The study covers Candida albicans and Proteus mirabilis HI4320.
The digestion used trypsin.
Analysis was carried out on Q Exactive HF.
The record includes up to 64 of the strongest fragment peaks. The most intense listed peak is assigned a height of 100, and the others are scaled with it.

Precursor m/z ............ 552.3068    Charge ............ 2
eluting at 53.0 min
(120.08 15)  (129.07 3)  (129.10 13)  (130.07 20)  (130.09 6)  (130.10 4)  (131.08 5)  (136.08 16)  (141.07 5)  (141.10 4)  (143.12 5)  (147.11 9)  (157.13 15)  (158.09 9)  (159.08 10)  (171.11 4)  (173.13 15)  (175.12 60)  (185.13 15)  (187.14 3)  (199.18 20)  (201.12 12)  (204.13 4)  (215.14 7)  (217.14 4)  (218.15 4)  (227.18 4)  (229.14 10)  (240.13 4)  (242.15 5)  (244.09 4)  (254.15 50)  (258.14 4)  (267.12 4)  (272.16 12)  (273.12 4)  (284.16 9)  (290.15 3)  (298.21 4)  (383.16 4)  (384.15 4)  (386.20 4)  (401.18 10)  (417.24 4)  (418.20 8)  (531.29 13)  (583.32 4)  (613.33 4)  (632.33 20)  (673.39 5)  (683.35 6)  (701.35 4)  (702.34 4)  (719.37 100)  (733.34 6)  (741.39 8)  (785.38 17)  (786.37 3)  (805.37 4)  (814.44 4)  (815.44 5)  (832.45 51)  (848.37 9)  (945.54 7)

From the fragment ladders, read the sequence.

The precursor appears at m/z 552.3068 with charge 2+; its neutral mass is 1102.599 Da.

Start at 19.018 (water plus a proton) and follow the y series from the C-terminus:
y1 175.12: +156.10 = R
y2 290.15: +115.03 = D
y3 418.20: +128.05 = Q
y4 531.29: +113.09 = L/I
y5 632.33: +101.04 = T
y6 719.37: +87.04 = S
y7 832.45: +113.08 = L/I
y8 945.54: +113.09 = L/I
Whole peptide (MH+) minus the last y ion: 158.07 = a gap that fits A + S, or G + T (order open)

b ladder, read from the N-terminal end, beginning with a proton (1.007):
b2 159.08: +158.07 = a gap that fits A + S, or G + T (order open)
b3 272.16: +113.08 = L/I

Sequence with mass gaps: <158.07>LLSTLQDR. L is written for L/I.

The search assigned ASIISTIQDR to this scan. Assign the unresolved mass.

158.07 = AS (calculated 158.069)
Its calculated mass is 1102.598 Da, and the precursor gives 1102.599.

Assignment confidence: 0.99
Assigned peaks: 719.37 is y6, 175.12 is y1, 832.45 is y7, 254.15 is b3-H2O, 199.18 is int II-CO, 632.33 is y5, 173.13 is int SI-CO, 531.29 is y4, 272.16 is b3, 201.12 is int SI, 401.18 is y3-NH3, 159.08 is b2, 158.09 is y1-NH3, 418.20 is y3, 215.14 is int TI, 945.54 is y8, 242.15 is int IQ, 131.08 is a2, 141.07 is b2-H2O, 701.35 is y6-H2O, 244.09 is int QD, 227.18 is int II, 273.12 is y2-NH3, 814.44 is y7-H2O, 702.34 is y6-NH3, 290.15 is y2, 187.14 is int TI-CO